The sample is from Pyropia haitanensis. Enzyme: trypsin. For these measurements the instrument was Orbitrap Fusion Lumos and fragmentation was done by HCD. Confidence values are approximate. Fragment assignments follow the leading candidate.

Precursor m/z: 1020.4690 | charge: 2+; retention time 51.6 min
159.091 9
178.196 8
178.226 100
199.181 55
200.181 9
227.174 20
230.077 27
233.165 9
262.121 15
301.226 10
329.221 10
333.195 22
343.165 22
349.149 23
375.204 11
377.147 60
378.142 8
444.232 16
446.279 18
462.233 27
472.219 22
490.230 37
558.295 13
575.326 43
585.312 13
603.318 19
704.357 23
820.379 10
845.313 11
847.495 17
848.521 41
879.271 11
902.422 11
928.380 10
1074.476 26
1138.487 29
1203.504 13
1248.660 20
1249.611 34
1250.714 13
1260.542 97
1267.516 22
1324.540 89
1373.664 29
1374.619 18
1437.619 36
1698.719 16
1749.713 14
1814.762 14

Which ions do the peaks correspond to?
y11-CH4SO: 1260.542
y11: 1324.540
internal-DGGF: 377.147
a2: 199.181
y4: 575.326
y12: 1437.619
y9: 1138.487
internal-DGG: 230.077
y9-CH4SO: 1074.476
y5: 704.357
y2: 333.195
y10: 1267.516
b2: 227.174
b6: 603.318
y3: 446.279
y15: 1698.719
internal-GGF: 262.121
y4-NH3: 558.295
b6-H2O: 585.312
y7-CH4SO: 902.422
internal-GGFI: 375.204
Imm-W: 159.091

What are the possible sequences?
LIDGGFIGEGDM(ox)DEELWK
Est. probability: 0.99
Competing matches: none found

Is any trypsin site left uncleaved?
No missed sites.

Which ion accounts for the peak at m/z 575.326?
The signal at m/z 575.326 is annotated y4: the last 4 residues (ELWK), charge 1+.

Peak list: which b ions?
b2 and b6.

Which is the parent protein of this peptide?
Sulfate adenylyltransferase (atps, Q60FC6, Pyropia yezoensis), residues 253 to 270; it is shared, with other genes numbering 1.